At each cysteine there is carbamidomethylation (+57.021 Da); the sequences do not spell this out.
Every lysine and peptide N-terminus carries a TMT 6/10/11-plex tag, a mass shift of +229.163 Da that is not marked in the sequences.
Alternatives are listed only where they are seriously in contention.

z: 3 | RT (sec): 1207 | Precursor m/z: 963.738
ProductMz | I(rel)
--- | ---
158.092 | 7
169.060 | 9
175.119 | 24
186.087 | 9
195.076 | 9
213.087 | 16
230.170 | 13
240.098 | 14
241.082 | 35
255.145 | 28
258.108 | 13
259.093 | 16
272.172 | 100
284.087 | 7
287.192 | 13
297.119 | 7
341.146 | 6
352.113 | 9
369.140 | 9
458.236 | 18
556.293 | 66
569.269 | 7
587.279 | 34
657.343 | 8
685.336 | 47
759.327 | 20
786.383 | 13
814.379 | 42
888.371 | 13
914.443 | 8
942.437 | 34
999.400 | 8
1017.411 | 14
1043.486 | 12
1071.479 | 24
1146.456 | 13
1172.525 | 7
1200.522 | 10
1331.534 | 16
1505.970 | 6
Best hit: GPGDEEQEEETQGQEEEGDEGEPR
Certainty: 0.99
Modified residues: only the fixed ones | Bonds covered: 16 of 23 | Protein match: E3 ubiquitin-protein ligase RNF167 (Rnf167, Q5XIL0) | Location: 278-301 | Observed mass: 2888.192 Da | Order not fixed by the main ion series: P2-D4, E10-Q12, G13-Q14, G18-D19, G21-E22
Fragment assignments: y1-17 at 158.092, y1 at 175.119, int(QG) at 186.087, whole tag at 230.170, int(EQ-18) at 240.098, int(EE-18) at 241.082, y2-17 at 255.145, int(EQ) at 258.108, int(EE) at 259.093, y2 at 272.172, b1 at 287.192, y4 at 458.236, b4 at 556.293, y5-18 at 569.269, y5 at 587.279, a5 at 657.343, b5 at 685.336, y7 at 759.327, a6 at 786.383, b6 at 814.379, y8 at 888.371, a7 at 914.443, b7 at 942.437, y9-18 at 999.400, y9 at 1017.411, a8 at 1043.486, b8 at 1071.479, y10 at 1146.456, a9 at 1172.525, b9 at 1200.522, y12 at 1331.534

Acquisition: Material from Rattus norvegicus was analysed. Conditions of this sample: material: whole brain. Digestion of the proteins employed trypsin. How were the spectra acquired? On Orbitrap Fusion, using HCD.